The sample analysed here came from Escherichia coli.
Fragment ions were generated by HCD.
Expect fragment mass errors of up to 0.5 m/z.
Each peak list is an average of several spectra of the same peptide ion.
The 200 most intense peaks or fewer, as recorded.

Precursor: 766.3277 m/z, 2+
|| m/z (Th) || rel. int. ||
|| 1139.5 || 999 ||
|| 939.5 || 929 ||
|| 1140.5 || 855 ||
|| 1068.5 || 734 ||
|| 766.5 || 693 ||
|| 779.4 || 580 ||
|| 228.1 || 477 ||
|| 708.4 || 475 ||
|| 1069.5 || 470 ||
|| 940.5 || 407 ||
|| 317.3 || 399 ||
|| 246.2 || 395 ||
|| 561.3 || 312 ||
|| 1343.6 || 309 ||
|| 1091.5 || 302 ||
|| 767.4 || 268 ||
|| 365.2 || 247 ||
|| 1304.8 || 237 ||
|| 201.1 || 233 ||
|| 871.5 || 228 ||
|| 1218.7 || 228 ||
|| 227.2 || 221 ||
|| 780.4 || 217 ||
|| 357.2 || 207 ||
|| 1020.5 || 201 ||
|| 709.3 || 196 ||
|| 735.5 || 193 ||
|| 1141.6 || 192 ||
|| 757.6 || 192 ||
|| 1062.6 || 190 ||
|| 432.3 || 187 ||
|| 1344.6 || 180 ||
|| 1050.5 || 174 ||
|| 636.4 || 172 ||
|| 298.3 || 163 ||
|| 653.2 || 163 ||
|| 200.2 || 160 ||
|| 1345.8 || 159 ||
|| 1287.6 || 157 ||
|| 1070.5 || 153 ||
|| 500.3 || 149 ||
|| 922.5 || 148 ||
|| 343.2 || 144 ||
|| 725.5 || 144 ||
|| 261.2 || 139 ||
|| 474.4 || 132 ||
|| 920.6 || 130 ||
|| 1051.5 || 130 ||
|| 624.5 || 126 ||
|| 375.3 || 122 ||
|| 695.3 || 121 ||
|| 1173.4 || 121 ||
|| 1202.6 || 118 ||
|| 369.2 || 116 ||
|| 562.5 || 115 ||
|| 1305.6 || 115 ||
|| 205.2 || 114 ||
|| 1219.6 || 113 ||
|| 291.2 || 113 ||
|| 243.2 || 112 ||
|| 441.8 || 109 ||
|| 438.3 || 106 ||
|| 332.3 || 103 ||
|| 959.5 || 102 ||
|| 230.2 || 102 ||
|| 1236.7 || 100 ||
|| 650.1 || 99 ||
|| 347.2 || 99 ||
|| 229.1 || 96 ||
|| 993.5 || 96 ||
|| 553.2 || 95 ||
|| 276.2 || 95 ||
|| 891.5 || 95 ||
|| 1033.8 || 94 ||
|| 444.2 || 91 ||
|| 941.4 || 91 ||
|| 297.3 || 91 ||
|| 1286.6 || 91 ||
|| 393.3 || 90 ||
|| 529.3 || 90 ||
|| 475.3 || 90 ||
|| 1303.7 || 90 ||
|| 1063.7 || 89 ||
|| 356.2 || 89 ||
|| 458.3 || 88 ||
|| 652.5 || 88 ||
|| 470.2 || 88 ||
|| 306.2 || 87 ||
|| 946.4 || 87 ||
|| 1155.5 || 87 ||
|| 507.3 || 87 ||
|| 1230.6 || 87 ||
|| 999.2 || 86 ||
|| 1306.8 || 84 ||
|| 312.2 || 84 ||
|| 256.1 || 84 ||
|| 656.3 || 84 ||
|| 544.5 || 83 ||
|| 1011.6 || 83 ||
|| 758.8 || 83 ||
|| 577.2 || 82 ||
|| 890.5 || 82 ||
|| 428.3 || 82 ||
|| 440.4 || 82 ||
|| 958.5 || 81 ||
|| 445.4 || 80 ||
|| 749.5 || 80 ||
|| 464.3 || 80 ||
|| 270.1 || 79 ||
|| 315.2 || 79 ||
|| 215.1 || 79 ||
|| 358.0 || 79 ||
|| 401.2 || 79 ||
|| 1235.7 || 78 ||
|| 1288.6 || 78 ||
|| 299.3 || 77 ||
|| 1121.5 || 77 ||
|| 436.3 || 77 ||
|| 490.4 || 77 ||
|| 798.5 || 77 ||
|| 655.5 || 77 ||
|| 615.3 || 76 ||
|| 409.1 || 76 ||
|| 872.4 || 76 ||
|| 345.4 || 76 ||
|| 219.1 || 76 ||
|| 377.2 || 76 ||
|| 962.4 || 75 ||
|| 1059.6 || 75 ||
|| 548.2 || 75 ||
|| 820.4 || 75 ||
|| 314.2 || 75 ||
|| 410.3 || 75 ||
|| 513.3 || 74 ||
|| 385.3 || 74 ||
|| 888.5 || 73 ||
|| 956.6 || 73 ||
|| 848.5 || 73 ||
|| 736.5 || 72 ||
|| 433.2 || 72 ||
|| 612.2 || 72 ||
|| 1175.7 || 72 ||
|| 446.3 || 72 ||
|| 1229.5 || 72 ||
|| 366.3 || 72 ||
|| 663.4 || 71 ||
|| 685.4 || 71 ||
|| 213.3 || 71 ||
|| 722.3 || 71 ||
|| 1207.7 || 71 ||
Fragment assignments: b3-H2O or y2-H2O = 228.1; y2 or b3 = 246.2; y3 = 317.3; a4 = 365.2; b4 = 393.3; y4 = 432.3; y4 isotope = 433.2; a5 = 436.3; b5 = 464.3; y8 2+ = 470.2; y5 = 561.3; y5 isotope = 562.5; y6 = 708.4; y6 isotope = 709.3; prec-H2O 2+ = 757.6; y7 = 779.4; y7 isotope = 780.4; y8-NH3 = 922.5; y8 = 939.5; y8 isotope = 940.5; y9-H2O = 1050.5; y9 = 1068.5; y9 isotope = 1069.5; y10-H2O = 1121.5; y10 = 1139.5; y10 isotope = 1140.5; y11 or b12 = 1286.6; y12 = 1343.6; y12 isotope = 1344.6
Sequence: STGFAEC(cam)AFEDAAR
Certainty: very high, 99%
Chemical formula: C64H94N18O24S | Calculated monoisotopic mass: 1530.6409 Da | Share of listed intensity explained: 41% | Bond coverage: 9 of 13 | Source protein: Probable acyl-CoA dehydrogenase YdiO (ydiO, P0A9U8) | Position in protein: 249-262 | Residues the ladder does not order: S1-T2, G3-F4, A12-R14